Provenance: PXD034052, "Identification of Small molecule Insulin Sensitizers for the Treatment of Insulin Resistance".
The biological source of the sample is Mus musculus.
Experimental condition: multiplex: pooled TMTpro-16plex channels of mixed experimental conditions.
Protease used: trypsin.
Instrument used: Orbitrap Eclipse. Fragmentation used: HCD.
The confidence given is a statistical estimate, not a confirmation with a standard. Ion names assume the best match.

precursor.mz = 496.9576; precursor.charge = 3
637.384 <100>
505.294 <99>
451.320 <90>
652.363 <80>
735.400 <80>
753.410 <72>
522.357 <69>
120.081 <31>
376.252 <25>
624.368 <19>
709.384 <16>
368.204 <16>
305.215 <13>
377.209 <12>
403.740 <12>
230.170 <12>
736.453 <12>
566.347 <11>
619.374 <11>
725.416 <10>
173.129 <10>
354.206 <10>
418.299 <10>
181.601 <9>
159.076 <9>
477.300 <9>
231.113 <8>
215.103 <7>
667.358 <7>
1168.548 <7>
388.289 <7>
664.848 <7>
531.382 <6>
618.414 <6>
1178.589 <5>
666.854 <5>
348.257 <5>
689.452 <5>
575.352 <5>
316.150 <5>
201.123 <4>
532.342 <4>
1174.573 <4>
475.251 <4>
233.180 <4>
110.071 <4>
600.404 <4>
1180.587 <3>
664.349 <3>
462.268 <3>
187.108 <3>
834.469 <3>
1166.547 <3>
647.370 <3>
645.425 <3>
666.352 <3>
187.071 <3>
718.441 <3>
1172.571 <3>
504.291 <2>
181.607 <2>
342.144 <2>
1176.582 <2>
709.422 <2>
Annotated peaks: 451.320 is y1+ +K[TMTpro]; 522.357 is y2+ +A; 637.384 is y3+ +D; 736.453 is y4+ +V; 376.252 is b1+ +[TMTpro]-A; 505.294 is b2+ +E; 652.363 is b3+ +F; 753.410 is b4+ +T; 619.374 is y3-H2O+; 718.441 is y4-H2O+; 735.400 is b4-H2O+; 834.469 is b5-H2O+; 348.257 is a1+; 477.300 is a2+; 624.368 is a3+; 725.416 is a4+; 159.076 is DA-CO internal; 173.129 is TV-CO internal; 187.071 is DA internal; 187.108 is VD-CO internal; 201.123 is TV internal; 215.103 is VD internal; 316.150 is TVD internal; 120.081 is imm F; 305.215 is tag ion
Shortlist:
1) [TMTpro]-AEFTVDAK[TMTpro] (99%)
Modifications: a TMTpro tag on the N-terminus and a TMTpro tag on K8
Formula: C55[13C]14H111N11[15N]4O20
Explained intensity: 77%
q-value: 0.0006
From protein: Filamin-A (Flna, Q8BTM8)
Residues: 693-700
Organism: Mus musculus
Measured neutral mass: 1487.851 Da
Termini: one end was not made by the enzyme